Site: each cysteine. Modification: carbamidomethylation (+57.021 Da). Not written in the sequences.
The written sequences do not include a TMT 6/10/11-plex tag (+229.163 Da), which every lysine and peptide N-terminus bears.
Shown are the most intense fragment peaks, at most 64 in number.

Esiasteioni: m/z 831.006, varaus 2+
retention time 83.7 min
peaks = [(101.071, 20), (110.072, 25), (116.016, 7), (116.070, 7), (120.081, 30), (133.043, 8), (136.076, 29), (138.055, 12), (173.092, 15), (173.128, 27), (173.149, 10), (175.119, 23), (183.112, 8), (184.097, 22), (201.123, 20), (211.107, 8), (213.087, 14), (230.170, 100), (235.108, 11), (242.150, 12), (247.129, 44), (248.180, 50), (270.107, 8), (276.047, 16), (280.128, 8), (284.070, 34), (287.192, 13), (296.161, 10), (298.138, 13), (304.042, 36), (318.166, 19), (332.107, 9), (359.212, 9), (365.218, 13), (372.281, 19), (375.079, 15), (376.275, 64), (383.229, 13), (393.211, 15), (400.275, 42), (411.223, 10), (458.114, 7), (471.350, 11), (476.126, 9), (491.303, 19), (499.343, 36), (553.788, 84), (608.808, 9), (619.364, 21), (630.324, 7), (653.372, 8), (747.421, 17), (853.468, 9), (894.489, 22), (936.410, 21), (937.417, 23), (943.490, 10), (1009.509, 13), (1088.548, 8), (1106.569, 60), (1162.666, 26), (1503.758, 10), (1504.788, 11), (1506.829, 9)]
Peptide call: GLVPVLAENYK, probability 0.99
Mods: only the fixed ones
Molecular formula: C72[13C]8H131N15[15N]2O20
Calculated mass: 1659.9965 Da
Cleavage: one end was not made by the enzyme
Ion assignments:
mz,ion
136.076,immonium Y
230.170,tag ion
287.192,b1
372.281,a2
376.275,y1
400.275,b2
471.350,a3
499.343,b3
853.468,y5
1162.666,y8

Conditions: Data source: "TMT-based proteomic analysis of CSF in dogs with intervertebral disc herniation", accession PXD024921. The sample was sourced from Canis lupus familiaris. CSF proteins (35 µg) reduced, alkylated, acetone-precipitated, trypsin-digested, TMT 10-plex labelled with pooled internal standard (131); nano-LC on 50 cm PepMap C18, 120 min gradient, Q Exactive Plus positive DDA Top8. Recorded for this sample: material: cerebrospinal fluid; multiplexed groups: intervertebral disc herniation and healthy control, with pooled internal standard. The protease used was trypsin. For these measurements the instrument was Q Exactive Plus.